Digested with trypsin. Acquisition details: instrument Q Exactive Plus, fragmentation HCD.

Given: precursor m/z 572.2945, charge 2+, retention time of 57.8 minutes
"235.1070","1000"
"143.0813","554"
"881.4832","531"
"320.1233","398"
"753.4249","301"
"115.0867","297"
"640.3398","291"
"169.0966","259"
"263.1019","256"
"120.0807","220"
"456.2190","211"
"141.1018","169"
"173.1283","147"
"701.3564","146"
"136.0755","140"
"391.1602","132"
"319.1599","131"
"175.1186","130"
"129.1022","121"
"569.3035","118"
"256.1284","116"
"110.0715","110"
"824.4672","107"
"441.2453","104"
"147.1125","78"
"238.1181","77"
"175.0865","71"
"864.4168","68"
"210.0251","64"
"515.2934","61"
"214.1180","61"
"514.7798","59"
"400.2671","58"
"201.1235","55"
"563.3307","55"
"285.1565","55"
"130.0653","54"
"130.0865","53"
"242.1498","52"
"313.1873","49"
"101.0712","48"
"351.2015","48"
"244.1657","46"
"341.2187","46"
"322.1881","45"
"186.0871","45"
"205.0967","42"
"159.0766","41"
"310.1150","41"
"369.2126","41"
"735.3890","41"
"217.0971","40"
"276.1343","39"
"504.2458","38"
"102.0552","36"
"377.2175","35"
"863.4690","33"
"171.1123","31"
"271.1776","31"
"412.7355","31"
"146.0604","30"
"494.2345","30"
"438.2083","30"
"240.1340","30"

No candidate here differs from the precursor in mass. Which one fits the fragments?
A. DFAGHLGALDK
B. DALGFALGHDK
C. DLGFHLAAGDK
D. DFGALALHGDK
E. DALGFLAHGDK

D; DFGALALHGDK.

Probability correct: 99%
Labelled peaks:
- immonium H, 110.0715
- immonium F, 120.0807
- y1-H2O, 129.1022
- y1-NH3, 130.0865
- y1, 147.1125
- internal FG, 205.0967
- a2, 235.1070
- internal GAL, 242.1498
- b2, 263.1019
- internal FGA, 276.1343
- y5^2+, 285.1565
- internal HGD, 310.1150
- internal GALA, 313.1873
- y3, 319.1599
- b3, 320.1233
- internal ALH, 322.1881
- y7^2+, 377.2175
- b4, 391.1602
- y8^2+, 412.7355
- y4-H2O, 438.2083
- y9^2+, 441.2453
- y4, 456.2190
- b5, 504.2458
- y10^2+, 514.7798
- y5, 569.3035
- y6, 640.3398
- y7, 753.4249
- y8, 824.4672
- y9-H2O, 863.4690
- y9, 881.4832